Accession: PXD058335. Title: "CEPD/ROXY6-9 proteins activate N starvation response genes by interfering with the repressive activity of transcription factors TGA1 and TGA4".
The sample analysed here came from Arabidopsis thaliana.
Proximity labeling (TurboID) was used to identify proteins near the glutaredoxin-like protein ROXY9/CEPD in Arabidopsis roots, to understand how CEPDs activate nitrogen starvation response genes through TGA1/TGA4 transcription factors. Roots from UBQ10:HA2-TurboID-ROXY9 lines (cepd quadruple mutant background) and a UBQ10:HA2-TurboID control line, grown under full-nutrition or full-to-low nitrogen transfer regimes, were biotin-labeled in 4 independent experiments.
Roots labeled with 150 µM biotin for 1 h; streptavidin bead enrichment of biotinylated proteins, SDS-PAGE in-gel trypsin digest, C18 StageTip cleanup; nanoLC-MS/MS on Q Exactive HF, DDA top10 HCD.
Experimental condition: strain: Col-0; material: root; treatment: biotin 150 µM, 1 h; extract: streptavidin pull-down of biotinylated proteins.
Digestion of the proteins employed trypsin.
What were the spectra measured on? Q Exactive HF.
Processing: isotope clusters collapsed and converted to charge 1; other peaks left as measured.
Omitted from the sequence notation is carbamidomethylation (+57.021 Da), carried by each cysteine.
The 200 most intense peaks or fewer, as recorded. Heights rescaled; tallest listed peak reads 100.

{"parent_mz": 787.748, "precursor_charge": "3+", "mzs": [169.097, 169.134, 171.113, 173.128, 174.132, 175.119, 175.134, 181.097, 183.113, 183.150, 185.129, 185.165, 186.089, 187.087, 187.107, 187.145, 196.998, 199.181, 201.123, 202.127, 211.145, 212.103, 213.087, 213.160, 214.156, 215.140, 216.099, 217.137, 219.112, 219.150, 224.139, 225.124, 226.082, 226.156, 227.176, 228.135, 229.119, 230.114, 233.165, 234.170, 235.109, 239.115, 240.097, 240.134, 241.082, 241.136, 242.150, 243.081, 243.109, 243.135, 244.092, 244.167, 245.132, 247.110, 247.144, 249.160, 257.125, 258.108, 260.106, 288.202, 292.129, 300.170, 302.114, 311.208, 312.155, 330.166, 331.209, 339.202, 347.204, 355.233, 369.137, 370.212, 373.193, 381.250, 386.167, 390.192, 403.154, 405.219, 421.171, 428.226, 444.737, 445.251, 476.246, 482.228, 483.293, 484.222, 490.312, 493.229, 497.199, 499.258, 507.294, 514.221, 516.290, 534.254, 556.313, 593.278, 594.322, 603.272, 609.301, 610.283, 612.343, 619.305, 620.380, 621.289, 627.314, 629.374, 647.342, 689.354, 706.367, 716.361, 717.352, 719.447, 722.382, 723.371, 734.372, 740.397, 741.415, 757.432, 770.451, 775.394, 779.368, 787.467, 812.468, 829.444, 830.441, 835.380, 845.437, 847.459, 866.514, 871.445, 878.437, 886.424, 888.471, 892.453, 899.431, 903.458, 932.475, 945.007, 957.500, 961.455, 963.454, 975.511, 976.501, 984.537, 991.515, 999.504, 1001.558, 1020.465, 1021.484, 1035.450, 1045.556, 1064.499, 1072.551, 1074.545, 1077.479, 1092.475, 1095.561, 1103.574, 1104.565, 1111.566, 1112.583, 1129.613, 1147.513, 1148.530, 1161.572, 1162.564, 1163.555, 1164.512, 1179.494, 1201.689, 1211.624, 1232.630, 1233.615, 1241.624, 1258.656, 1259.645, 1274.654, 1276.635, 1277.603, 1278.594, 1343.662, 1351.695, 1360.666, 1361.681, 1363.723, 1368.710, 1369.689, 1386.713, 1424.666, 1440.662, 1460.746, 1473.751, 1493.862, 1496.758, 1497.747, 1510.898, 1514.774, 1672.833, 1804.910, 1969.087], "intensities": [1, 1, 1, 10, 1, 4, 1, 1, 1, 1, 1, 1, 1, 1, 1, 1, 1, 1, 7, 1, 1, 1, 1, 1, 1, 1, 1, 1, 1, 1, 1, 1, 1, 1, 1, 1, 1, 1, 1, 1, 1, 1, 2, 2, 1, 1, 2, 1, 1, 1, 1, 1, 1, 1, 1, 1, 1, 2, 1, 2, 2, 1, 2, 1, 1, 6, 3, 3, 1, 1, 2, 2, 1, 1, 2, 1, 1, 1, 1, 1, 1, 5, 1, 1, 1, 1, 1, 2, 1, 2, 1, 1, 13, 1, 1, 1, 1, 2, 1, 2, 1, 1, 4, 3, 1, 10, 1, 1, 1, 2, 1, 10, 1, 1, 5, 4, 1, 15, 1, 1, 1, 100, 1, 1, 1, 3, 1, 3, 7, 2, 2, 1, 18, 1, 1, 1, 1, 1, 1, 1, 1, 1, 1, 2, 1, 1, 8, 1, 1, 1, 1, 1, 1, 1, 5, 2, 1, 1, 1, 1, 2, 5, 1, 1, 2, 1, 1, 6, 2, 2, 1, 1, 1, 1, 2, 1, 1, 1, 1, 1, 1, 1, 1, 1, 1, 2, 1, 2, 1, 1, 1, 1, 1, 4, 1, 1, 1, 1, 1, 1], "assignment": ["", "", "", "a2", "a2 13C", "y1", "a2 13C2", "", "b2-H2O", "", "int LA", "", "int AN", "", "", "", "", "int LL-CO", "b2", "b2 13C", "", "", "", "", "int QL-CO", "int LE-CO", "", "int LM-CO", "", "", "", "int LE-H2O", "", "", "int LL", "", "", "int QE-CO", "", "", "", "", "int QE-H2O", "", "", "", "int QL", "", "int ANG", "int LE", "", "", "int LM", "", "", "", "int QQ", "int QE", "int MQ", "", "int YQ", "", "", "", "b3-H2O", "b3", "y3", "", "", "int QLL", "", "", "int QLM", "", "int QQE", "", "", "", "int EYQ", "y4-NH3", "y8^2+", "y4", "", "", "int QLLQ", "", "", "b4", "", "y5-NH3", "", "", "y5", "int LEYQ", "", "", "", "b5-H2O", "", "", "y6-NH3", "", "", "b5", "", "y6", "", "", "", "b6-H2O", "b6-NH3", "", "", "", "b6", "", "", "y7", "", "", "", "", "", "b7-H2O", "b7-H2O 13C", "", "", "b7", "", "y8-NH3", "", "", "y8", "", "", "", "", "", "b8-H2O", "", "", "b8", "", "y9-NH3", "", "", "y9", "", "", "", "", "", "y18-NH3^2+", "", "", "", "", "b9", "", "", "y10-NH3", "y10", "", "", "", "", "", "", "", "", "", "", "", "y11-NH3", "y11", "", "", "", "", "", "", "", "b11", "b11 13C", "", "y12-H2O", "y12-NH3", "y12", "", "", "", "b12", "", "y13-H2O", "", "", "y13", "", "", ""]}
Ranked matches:
  SLEYQLLQQEQLMQLANGVR | near certain, 99%
Modifications: none | Chemical formula: C102H169N29O33S | Theoretical neutral mass: 2360.2158 Da | Share of listed intensity explained: 44% | Precursor neutral mass: 2360.222 Da | Residues whose order the peaks leave open: S1-L2, G18-V19